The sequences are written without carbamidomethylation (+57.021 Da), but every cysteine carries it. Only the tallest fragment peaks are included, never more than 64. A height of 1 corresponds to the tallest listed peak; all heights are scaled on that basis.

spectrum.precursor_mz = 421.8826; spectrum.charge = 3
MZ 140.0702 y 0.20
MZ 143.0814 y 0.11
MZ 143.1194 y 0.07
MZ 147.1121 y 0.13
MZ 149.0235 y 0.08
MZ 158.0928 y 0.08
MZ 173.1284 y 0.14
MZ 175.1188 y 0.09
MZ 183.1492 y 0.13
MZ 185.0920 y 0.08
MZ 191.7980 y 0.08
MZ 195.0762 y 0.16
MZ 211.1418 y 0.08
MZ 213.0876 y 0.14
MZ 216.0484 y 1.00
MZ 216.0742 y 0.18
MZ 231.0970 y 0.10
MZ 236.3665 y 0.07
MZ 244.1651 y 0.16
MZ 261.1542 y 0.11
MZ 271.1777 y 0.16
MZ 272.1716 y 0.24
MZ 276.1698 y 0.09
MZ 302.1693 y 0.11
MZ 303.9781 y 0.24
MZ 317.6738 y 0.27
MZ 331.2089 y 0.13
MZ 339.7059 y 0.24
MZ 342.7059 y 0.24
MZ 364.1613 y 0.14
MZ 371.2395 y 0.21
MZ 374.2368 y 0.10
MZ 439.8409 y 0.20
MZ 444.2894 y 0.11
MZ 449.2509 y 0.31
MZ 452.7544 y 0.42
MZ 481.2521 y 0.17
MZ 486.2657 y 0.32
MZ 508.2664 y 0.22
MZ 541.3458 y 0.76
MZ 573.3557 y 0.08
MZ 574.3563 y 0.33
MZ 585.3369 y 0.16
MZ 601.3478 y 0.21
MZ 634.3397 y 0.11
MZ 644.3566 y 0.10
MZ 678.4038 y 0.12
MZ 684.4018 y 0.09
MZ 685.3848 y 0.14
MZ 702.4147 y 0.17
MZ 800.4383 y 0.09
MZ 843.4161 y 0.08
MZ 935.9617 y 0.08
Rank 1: ETEPEHPLGVR [99%]
Mods: none | Formula: C54H86N16O19 | Mass error: +0.4 ppm | Share of listed intensity explained: 29% | Protein match: Crb2 (crb2a, Q1A5L2) | Location: 567-577 | Protein's organism: Danio rerio | Measured neutral mass: 1262.626 Da
Annotation:
MZ 140.0702 y 0.20 id ?
MZ 143.0814 y 0.11 id ?
MZ 143.1194 y 0.07 id ?
MZ 147.1121 y 0.13 id ?
MZ 149.0235 y 0.08 id ?
MZ 158.0928 y 0.08 id y1-NH3
MZ 173.1284 y 0.14 id ?
MZ 175.1188 y 0.09 id y1
MZ 183.1492 y 0.13 id ?
MZ 185.0920 y 0.08 id ?
MZ 191.7980 y 0.08 id ?
MZ 195.0762 y 0.16 id ?
MZ 211.1418 y 0.08 id ?
MZ 213.0876 y 0.14 id b2-H2O
MZ 216.0484 y 1.00 id ?
MZ 216.0742 y 0.18 id ?
MZ 231.0970 y 0.10 id b2
MZ 236.3665 y 0.07 id ?
MZ 244.1651 y 0.16 id ?
MZ 261.1542 y 0.11 id ?
MZ 271.1777 y 0.16 id y5 2+
MZ 272.1716 y 0.24 id ?
MZ 276.1698 y 0.09 id ?
MZ 302.1693 y 0.11 id y8 3+
MZ 303.9781 y 0.24 id ?
MZ 317.6738 y 0.27 id ?
MZ 331.2089 y 0.13 id y3
MZ 339.7059 y 0.24 id y6 2+
MZ 342.7059 y 0.24 id ?
MZ 364.1613 y 0.14 id int. PEH
MZ 371.2395 y 0.21 id ?
MZ 374.2368 y 0.10 id ?
MZ 439.8409 y 0.20 id ?
MZ 444.2894 y 0.11 id y4
MZ 449.2509 y 0.31 id ?
MZ 452.7544 y 0.42 id y8 2+
MZ 481.2521 y 0.17 id ?
MZ 486.2657 y 0.32 id ?
MZ 508.2664 y 0.22 id y9-H2O 2+
MZ 541.3458 y 0.76 id y5
MZ 573.3557 y 0.08 id ?
MZ 574.3563 y 0.33 id ?
MZ 585.3369 y 0.16 id ?
MZ 601.3478 y 0.21 id ?
MZ 634.3397 y 0.11 id ?
MZ 644.3566 y 0.10 id ?
MZ 678.4038 y 0.12 id y6
MZ 684.4018 y 0.09 id ?
MZ 685.3848 y 0.14 id ?
MZ 702.4147 y 0.17 id ?
MZ 800.4383 y 0.09 id ?
MZ 843.4161 y 0.08 id ?
MZ 935.9617 y 0.08 id ?

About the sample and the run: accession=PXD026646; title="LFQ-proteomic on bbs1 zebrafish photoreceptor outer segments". The origin of the sample is Danio rerio. Recorded for this sample: material: photoreceptor outer segments (retina); genotype: wild type sibling; time: adult, 5 months; extract: sucrose gradient enriched outer segments. Digest: trypsin. Spectra were recorded on Q Exactive HF using HCD fragmentation.